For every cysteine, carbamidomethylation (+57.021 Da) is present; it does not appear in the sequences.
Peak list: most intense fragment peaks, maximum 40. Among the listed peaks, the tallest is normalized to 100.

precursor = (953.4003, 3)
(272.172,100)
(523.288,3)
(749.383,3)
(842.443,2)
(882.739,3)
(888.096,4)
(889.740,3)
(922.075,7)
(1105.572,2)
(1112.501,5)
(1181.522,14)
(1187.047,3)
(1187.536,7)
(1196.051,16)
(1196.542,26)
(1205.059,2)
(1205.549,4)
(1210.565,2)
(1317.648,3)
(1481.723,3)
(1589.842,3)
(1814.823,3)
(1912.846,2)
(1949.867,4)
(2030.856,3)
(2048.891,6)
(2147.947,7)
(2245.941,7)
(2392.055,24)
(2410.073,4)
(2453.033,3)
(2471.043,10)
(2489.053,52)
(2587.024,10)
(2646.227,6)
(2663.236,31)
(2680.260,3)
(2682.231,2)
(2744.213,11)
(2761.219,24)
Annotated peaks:
* 272.172 = y(2)
* 842.443 = y(8)
* 1112.501 = b(10)
* 2587.024 = b(23)
* 1481.723 = y(14)-H3PO4
* 1181.522 = b(11)-H3PO4
* 2245.941 = b(20)-H3PO4
* 1187.536 = b(22)-H3PO4++
* 2489.053 = b(23)-H3PO4
Putative peptide: SESGTDLREHS[+79.9663]PSES[+79.9663]EKEVVGADPR
Est. probability: 0.45
Could also be: SESGTDLREHS[+79.9663]PS[+79.9663]ESEKEVVGADPR, 0.30; something else, 0.25
The fragments leave the site open.

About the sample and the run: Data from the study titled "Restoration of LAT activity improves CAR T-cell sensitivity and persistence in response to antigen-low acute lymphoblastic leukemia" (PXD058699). Species of origin: Homo sapiens. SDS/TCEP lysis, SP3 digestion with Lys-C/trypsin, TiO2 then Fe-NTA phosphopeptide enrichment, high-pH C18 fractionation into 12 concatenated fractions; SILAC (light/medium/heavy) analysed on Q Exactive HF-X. The digestion used trypsin. The instrument used was Q Exactive HF-X. Peaks come from MaxQuant's processed lists, in which most multiply charged fragments are given as 1+.